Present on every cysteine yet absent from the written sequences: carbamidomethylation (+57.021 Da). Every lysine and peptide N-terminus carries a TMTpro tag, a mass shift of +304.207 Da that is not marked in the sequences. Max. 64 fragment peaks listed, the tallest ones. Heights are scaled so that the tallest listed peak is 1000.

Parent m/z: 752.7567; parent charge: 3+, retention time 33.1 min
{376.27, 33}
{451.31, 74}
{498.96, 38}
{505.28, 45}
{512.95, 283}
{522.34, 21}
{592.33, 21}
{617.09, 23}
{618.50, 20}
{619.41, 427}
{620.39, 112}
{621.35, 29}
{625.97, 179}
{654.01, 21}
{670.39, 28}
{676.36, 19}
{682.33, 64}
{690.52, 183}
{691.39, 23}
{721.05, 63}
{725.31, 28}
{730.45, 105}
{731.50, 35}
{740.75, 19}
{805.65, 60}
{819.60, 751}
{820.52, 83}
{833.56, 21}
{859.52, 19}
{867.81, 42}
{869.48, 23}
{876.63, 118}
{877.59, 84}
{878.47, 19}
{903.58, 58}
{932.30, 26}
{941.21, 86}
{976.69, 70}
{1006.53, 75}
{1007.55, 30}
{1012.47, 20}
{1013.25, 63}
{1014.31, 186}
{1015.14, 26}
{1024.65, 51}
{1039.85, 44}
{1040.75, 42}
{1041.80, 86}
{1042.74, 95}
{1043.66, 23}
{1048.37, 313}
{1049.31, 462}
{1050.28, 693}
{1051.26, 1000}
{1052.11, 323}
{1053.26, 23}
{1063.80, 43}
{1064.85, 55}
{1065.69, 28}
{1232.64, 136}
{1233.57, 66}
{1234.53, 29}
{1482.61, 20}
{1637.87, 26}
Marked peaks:
m/z 451.31: y1+ +K
m/z 522.34: y2+ +A
m/z 619.41: y3+ +P
m/z 1006.53: y6+ +EEE
m/z 1232.64: y8+ +PE
m/z 876.63: y10++ +SK
m/z 941.21: y11++ +E
m/z 376.27: b1+ +A
m/z 505.28: b2+ +E
m/z 592.33: b3+ +S
m/z 1024.65: b4+ +K
m/z 512.95: b4++
m/z 625.97: b6++ +PE
m/z 690.52: b7++ +E
m/z 1637.87: b9+ +EE
m/z 819.60: b9++
m/z 903.58: b11++ +PA
m/z 730.45: y4-H2O+
m/z 620.39: y3+ M+1
m/z 1233.57: y8+ M+1
Proposed sequence: AESKPEEEEPAK, probability 0.99
Elemental formula: C80[13C]21H165N17[15N]6O33 | Calculated mass: 2255.2467 Da | Error: +0.7 ppm | Share of listed intensity explained: 39% | Cleavages seen: 9 of 11 | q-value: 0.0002 | Protein's organism: Homo sapiens | Observed mass: 2255.248 Da | Stretches of unproven order: P5-E6

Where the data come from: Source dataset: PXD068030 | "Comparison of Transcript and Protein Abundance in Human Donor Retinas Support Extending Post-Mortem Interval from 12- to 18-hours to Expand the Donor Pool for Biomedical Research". The sample was prepared from Homo sapiens. The study tested whether extending the post-mortem interval from 12 to 18 hours changes transcript and protein abundance in human donor retinas. Paired eyes from 7 donors were used: the right eye retina was preserved at 12 hours and the left eye at 18 hours. Proteins were measured by TMTpro 16-plex quantitative proteomics, with all samples in one multiplex split into high-pH fractions. Experimental condition: material: retina (macular punch inferior to fovea); mixed in multiplex: post-mortem interval 12 h and 18 h, 7 donors; fraction: high pH fraction 21% acetonitrile. The proteins underwent trypsin digestion. Fragmentation: CID; instrument: Orbitrap Eclipse. The fragment scans are low resolution (about ±0.5 m/z).